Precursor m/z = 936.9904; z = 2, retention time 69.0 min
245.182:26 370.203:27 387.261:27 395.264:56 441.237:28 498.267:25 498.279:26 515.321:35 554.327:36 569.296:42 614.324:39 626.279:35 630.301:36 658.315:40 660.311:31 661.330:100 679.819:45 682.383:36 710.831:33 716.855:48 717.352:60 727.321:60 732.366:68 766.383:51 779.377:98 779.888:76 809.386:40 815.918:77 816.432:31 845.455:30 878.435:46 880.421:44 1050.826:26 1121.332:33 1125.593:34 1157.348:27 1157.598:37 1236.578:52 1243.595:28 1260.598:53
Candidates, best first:
* SINPDEAVAYGAAVQAAIL (60%)
Measured neutral mass: 1871.966 Da
Fragment ions: 727.321 b7; 880.421 b9-NH3; 515.321 y5; 387.261 y4; 245.182 y2

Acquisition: The sample was prepared from Homo sapiens. Experimental condition: strain: FreeStyle 293-F; material: cells; treatment: vehicle (DMSO); time: 10 min. Protease for the digest: trypsin.